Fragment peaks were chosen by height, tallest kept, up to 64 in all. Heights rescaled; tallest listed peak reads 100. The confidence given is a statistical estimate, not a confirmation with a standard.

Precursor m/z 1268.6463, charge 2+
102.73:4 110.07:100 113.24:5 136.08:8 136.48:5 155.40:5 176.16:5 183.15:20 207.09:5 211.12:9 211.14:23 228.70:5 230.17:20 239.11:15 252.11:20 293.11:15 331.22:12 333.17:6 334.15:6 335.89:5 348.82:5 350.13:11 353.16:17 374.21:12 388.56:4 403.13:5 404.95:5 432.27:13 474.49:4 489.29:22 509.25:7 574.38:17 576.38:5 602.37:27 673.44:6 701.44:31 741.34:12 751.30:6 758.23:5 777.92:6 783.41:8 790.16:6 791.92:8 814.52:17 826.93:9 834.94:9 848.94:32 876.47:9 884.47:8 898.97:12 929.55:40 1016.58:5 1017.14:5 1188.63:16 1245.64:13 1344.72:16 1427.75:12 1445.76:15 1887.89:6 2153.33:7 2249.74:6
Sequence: [TMT6plex]-TTGIVLDSGDGVTHNVPIYEGY (confidence 99%)
Mods: a TMT 6/10/11-plex tag on the N-terminus
Precursor mass error: +3.3 ppm
Share of listed intensity explained: 76%
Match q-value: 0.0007
Specificity: one end was not made by the enzyme
Order not shown by the fragments: G9-D10, P17-Y22
Assigned peaks:
741.34,y6
331.22,b1
432.27,b2
489.29,b3
602.37,b4
701.44,b5
814.52,b6
929.55,b7
1016.58,b8
1188.63,b10
1245.64,b11
1344.72,b12
1445.76,b13
791.92,b14^2+
848.94,b15^2+
350.13,y3-H2O
1427.75,b13-H2O
574.38,a4
673.44,a5
183.15,PI-CO internal
211.12,TH-CO internal
211.14,PI internal
239.11,TH internal
252.11,HN internal
293.11,YE internal
353.16,THN internal
374.21,PIY internal
110.07,Imm-H
136.08,Imm-Y
230.17,intact tag

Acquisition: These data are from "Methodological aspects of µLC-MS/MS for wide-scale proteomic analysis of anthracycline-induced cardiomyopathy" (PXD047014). Organism(s): Oryctolagus cuniculus. The sample: strain: New Zealand White; material: left ventricular myocardium; tmt channels: daunorubicin-treated and saline control, 3 animals each. The enzyme used for digestion was trypsin. Instrument: Q Exactive, HCD.